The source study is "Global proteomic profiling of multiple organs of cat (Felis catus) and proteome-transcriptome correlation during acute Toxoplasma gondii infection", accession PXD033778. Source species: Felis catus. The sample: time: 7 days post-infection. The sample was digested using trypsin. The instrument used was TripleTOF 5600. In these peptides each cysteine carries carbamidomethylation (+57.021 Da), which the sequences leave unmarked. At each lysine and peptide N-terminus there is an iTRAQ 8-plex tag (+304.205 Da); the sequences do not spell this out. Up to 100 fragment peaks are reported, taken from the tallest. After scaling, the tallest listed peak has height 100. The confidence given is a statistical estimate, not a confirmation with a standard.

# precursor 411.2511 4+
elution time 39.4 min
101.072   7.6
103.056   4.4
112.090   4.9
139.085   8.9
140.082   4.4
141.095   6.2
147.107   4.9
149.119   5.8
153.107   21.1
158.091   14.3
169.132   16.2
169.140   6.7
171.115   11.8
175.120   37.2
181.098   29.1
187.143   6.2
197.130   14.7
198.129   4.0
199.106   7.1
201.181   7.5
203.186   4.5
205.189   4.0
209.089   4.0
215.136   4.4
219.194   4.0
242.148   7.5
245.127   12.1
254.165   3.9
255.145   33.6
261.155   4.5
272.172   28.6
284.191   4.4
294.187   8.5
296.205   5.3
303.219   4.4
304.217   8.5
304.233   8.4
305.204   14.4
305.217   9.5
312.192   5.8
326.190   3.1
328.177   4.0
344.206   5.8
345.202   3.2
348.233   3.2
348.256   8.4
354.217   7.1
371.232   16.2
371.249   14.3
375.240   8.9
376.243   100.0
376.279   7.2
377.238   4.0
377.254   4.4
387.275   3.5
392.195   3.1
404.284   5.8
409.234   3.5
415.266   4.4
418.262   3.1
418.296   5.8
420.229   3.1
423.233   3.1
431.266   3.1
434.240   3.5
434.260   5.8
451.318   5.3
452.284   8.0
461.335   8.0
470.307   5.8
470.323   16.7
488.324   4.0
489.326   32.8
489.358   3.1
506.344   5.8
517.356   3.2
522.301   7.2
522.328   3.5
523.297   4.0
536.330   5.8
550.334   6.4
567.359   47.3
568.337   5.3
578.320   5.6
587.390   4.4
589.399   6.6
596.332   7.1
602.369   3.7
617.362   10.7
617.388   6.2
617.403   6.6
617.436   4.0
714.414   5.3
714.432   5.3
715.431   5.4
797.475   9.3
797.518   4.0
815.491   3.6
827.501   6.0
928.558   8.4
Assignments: 175.120 is y1 +R, 272.172 is y2 +P, 470.307 is y4 +VV, 567.359 is y5 +P, 827.501 is y7 +IF, 928.558 is y8 +T, 376.243 is b1 +A, 489.326 is b2 +L, 617.388 is b3 +Q, 714.432 is b4 +P, 815.491 is b5 +T, 158.091 is y1-NH3, 255.145 is y2-NH3, 354.217 is y3-NH3, 550.334 is y5-NH3, 568.337 is y10-H2O++, 797.475 is b5-H2O, 348.256 is a1, 461.335 is a2, 589.399 is a3, 181.098 is int(PT-H2O), 199.106 is int(PT), 242.148 is int(LQ), 245.127 is int(FP), 312.192 is int(PTI), 101.072 is imm(Q)
Proposed peptides: {"ALQPTIFPVVPR": "99%"}
Elemental formula: C71[13C]7H128N19[15N]O18; Calculated mass: 1640.9921 Da; Error: -10.2 ppm; Explained intensity: 49%; Bonds covered: 9 of 11; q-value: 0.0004; Protein match: Long-chain-fatty-acid--CoA ligase (ACSL1, A0ABI7X0R7); Protein positions: 383-394; Measured neutral mass: 1640.975 Da; Stretches of unproven order: I6-F7